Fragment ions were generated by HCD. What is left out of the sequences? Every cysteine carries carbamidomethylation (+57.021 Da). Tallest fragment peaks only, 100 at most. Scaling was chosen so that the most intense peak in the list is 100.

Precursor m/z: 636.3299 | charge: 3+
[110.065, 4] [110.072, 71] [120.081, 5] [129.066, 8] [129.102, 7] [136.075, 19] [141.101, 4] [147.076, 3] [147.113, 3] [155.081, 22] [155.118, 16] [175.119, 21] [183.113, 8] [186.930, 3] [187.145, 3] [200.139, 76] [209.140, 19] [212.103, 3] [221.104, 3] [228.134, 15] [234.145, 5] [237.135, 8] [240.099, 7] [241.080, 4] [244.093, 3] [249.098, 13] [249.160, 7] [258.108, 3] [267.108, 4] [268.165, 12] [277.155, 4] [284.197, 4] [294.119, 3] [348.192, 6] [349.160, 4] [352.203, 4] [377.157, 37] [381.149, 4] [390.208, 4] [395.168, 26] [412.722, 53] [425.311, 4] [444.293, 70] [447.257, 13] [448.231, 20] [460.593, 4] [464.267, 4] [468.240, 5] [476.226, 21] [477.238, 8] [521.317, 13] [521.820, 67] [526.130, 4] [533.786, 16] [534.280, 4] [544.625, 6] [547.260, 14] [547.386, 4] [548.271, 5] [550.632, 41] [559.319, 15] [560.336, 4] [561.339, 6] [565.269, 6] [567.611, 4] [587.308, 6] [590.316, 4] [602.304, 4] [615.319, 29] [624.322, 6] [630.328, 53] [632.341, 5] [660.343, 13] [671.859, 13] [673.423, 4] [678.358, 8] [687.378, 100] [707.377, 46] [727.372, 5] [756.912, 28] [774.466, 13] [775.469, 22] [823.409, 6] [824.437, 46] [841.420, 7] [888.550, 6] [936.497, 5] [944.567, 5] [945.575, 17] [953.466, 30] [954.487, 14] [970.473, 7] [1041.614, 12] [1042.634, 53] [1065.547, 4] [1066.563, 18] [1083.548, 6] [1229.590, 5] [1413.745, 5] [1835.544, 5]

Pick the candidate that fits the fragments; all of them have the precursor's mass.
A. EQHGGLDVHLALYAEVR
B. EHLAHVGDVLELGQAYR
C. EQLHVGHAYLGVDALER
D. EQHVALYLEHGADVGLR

D fits best.

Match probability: 0.99
Fragment assignments: 175.119 -> y1 | 444.293 -> y4 | 559.319 -> y5 | 687.378 -> y7 | 824.437 -> y8 | 412.722 -> y8++ | 477.238 -> y9++ | 1066.563 -> y10 | 533.786 -> y10++ | 615.319 -> y11++ | 671.859 -> y12++ | 1413.745 -> y13 | 707.377 -> y13++ | 756.912 -> y14++ | 550.632 -> y15+++ | 258.108 -> b2 | 395.168 -> b3 | 565.269 -> b5 | 678.358 -> b6 | 841.420 -> b7 | 1083.548 -> b9 | 468.240 -> y9-H2O++ | 240.099 -> b2-H2O | 241.080 -> b2-NH3 | 377.157 -> b3-H2O | 476.226 -> b4-H2O | 547.260 -> b5-H2O | 660.343 -> b6-H2O | 823.409 -> b7-H2O | 936.497 -> b8-H2O | 630.328 -> prec-H2O+++ | 129.066 -> GA internal | 209.140 -> HV-CO internal | 237.135 -> HV internal | 244.093 -> GAD internal | 249.098 -> EH-H2O internal | 249.160 -> LY-CO internal | 267.108 -> EH internal | 277.155 -> LY internal | 284.197 -> VAL internal | 348.192 -> ALY internal | 381.149 -> HGAD internal | 447.257 -> VALY internal | 110.072 -> imm. H | 136.075 -> imm. Y